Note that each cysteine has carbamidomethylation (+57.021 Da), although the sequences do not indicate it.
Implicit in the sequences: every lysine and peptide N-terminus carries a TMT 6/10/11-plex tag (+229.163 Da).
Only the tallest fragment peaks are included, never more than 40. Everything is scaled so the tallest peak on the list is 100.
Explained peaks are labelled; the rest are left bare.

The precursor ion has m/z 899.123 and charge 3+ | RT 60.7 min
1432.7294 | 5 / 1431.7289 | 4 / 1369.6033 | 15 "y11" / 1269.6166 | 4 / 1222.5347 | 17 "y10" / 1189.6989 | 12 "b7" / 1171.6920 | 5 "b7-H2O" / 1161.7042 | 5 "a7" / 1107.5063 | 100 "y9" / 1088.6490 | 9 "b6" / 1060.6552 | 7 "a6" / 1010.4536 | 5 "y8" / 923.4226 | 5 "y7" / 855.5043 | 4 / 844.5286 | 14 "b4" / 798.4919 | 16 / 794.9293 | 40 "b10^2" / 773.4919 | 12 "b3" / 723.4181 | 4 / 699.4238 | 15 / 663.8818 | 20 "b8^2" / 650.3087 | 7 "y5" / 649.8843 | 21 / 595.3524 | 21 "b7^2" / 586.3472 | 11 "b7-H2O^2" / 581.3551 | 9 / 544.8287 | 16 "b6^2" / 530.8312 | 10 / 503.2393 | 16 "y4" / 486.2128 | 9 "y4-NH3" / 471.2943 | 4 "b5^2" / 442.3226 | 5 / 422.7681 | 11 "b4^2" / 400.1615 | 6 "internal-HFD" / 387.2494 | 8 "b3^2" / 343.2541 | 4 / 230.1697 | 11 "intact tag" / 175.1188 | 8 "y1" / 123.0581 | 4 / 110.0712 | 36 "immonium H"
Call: GKEAPFTHFDPSCLFPACR
Chance of being right: 99%
Modifications: only the fixed ones | Calculated mass: 2694.3452 Da | Cleavages seen: 13 of 18 | Organism: Mus musculus | Measured neutral mass: 2694.347 Da

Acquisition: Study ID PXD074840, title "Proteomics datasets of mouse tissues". The sample is from Mus musculus. Conditions of this sample: strain: C57BL/6N; sex: male and female mixed in TMT set. Proteins were subjected to digestion with trypsin. Recorded with HCD fragmentation (instrument: Orbitrap Exploris 240).